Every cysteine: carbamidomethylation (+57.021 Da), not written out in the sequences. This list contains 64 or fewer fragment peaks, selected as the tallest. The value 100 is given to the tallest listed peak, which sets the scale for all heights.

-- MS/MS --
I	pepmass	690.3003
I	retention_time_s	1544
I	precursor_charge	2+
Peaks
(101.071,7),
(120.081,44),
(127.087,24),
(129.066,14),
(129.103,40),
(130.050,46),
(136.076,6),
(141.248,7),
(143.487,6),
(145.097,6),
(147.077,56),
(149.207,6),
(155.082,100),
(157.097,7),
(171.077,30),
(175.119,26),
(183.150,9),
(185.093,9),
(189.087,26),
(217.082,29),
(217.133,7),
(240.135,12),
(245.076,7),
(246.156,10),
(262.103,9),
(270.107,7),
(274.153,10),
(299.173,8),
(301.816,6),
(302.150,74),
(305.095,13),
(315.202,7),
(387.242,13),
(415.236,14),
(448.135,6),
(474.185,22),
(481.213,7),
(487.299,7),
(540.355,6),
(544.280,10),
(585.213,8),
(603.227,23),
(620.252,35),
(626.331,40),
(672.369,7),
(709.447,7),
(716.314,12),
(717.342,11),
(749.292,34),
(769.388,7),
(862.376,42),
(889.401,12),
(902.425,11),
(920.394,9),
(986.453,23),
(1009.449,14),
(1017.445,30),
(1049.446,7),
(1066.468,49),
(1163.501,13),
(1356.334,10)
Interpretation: TDPGFLEKDDDQ (99%)
Modified residues: none
Monoisotopic mass: 1378.5889 Da
Precursor error: -2.0 ppm
Explained intensity: 52%
Backbone bonds with an ion: 8 of 11
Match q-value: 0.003
From protein: Hikeshi-like domain-containing protein (SMACR_03805, A0A8S9A0E3)
Protein positions: 218-229
Precursor neutral mass: 1378.586 Da
Explained peaks: {"imm(Q)": 101.071, "imm(F)": 120.081, "y1-H2O": 129.066, "y1-NH3": 130.050, "y1": 147.077, "a2": 189.087, "b2": 217.082, "y2-NH3": 245.076, "y2": 262.103, "int. DPG": 270.107, "int. PGF": 302.150, "int. PGFL": 415.236, "int. KDDD": 474.185, "int. PGFLE": 544.280, "y5-NH3": 603.227, "y5": 620.252, "int. PGFLEK": 672.369, "y6": 749.292, "y7": 862.376, "b9-NH3": 986.453, "y8": 1009.449, "y9-NH3": 1049.446, "y9": 1066.468}

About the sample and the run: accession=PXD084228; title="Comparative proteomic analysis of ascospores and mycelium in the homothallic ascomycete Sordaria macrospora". The sample is from Sordaria macrospora. Enzyme: trypsin. Instrument: Q Exactive HF, HCD.